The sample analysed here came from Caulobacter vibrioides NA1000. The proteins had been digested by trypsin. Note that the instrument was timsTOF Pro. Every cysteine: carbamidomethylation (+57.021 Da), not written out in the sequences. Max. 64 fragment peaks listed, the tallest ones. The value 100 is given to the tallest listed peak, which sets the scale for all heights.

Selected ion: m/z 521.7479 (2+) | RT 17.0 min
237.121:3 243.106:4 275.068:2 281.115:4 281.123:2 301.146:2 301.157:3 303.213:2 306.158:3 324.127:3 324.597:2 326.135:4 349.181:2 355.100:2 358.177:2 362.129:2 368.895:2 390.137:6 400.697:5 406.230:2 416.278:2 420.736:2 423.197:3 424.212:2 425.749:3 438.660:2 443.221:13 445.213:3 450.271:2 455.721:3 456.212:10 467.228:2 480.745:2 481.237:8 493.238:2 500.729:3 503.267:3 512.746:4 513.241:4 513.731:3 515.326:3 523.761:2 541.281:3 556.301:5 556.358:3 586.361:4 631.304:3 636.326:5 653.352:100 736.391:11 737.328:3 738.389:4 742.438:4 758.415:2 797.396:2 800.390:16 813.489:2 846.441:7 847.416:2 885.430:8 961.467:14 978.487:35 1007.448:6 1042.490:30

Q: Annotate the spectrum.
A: b3 at 243.106, y2 at 306.158, internal M(ox)PL at 358.177, b4 at 390.137, y6^2+ at 400.697, b5-64 at 423.197, y3 at 443.221, y7-17^2+ at 456.212, y8^2+ at 493.238, precursor-18^2+ at 512.746, precursor-17^2+ at 513.241, y4 at 556.301, y5-17 at 636.326, y5 at 653.352, y6-64 at 736.391, b7 at 737.328, y6 at 800.390, precursor at 1042.490

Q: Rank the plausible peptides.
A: {"GGQM(ox)PLHMR": "99%"}

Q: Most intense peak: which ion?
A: The peak at m/z 653.352 is the ion y5, which here means the last 5 residues (PLHMR), charge 1+.

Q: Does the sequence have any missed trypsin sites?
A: No site was missed.

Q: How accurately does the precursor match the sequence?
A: Against the calculated m/z of 521.7497, the error is -3.4 ppm.